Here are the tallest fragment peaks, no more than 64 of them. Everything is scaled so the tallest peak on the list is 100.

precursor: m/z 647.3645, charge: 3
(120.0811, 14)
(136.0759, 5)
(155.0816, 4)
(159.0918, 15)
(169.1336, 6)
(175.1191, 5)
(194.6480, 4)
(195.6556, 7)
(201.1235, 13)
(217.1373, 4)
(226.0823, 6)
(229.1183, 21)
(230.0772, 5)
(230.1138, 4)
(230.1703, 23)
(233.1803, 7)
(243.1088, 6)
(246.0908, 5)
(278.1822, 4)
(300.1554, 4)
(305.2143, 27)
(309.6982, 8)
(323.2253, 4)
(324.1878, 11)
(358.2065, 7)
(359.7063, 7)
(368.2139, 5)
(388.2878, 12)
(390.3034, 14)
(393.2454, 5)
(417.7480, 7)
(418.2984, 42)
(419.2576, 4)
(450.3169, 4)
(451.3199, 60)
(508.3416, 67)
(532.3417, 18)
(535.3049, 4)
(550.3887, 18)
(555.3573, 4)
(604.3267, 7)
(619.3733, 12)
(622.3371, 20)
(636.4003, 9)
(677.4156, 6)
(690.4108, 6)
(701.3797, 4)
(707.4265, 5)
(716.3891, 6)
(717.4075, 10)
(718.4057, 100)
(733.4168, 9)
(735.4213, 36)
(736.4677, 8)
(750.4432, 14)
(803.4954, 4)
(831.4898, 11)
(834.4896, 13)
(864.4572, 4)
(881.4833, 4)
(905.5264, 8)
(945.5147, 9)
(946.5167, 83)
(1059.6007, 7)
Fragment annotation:
y1 +K[TMTpro] 451.3199
y2 +G 508.3416
y3 +Q 636.4003
y4 +N 750.4432
y5 +M 881.4833
b1 +[TMTpro]-I 418.2984
b2 +N 532.3417
b4 +DA 718.4057
b5 +I 831.4898
b6 +D 946.5167
b7 +L 1059.6007
y4-NH3 733.4168
y5-NH3 864.4572
b4-NH3 701.3797
a1 390.3034
a3 619.3733
a4 690.4108
a5 803.4954
internal ID-CO 201.1235
internal ID 229.1183
internal ND 230.0772
internal NQ 243.1088
internal MN 246.0908
internal DAI 300.1554
intact tag 305.2143
Proposed sequence: [TMTpro]-INDAIDLMNQGK[TMTpro] - 0.99
Formula: C71[13C]14H144N18[15N]4O26S
Precursor error: +1.2 ppm
Share of listed intensity explained: 62%
Protein: All-trans-retinol dehydrogenase [NAD(+)] ADH4 (Adh4, Q64563)
Observed mass: 1939.072 Da
Order taken from the database: D3-A4
Another precursor seems to contribute: [TMTpro]-TESIVAATQWVK[TMTpro]/3 at m/z 647.72, with b2 535.3049, y2 550.3887, b3 622.3371, b4 735.4213, y3 736.4677, b5 834.4896, b6 905.5264

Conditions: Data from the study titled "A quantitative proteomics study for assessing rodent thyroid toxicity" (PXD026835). Sample source (organism): Rattus norvegicus. Male Wistar rats were fed the direct thyroid toxicant propylthiouracil or the indirect toxicant phenytoin at two doses for 2 or 4 weeks, or 4 weeks plus 2 weeks recovery, with vehicle-diet controls, to study thyroid toxicity by multi-omics. Liver and thyroid proteomes were measured in TMTpro 16-plex mixes, each combining treatment groups, controls and a pooled reference. The runs here are the two fractions of one liver TMT mix. Conditions of this sample: strain: Wistar (RjHan:WI), male; material: liver; fraction: 1. The digestion used trypsin. Instrument: Q Exactive HF; fragmentation: HCD.